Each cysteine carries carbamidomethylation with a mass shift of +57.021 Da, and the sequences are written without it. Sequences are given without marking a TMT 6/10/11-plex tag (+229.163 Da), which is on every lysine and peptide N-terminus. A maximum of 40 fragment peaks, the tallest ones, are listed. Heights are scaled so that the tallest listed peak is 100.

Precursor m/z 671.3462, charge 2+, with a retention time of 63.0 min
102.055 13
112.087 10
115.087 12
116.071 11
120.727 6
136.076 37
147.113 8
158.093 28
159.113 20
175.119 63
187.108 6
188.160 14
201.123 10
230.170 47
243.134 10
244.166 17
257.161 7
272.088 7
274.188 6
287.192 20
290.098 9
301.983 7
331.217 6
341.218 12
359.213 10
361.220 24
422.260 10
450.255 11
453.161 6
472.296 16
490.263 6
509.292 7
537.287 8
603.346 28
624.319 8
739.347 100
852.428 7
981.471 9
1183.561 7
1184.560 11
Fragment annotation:
mz,ion
175.119,y1
274.188,y2
361.220,y3
490.263,y4
603.346,y5
287.192,b1
450.255,b2
537.287,b3
624.319,b4
739.347,b5
852.428,b6
981.471,b7
158.093,y1-NH3
257.161,y2-NH3
422.260,a2
509.292,a3
159.113,internal SV-CO
187.108,internal SV
243.134,internal IE
272.088,internal SSD-H2O
290.098,internal SSD
453.161,internal YSSD
102.055,imm. E
112.087,imm. R-NH3
136.076,imm. Y
230.170,tag ion
Sequence: GYSSDIESVR
Probability: 99%
Modifications: only the fixed ones
Elemental formula: C54[13C]4H93N14[15N]O21
Calculated mass: 1340.6775 Da
Matched intensity: 77%
Cleavages seen: 9 of 9
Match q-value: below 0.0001
From protein: Fragile X messenger ribonucleoprotein 1 homolog (Fmr1, Q9NFU0)
Residues: 406-415
Neutral mass: 1340.678 Da
Order not fixed by the main ion series: none

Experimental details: The sample was taken from Drosophila melanogaster. Sample details: material: whole embryos; time: 3-5 h after egg laying (post-MZT); extract: iPOND streptavidin pull-down of EdU-labelled nascent chromatin; multiplexed conditions: EdU pulse and thymidine chase replicates. The peptides come from proteins digested with trypsin. Fragmentation by HCD.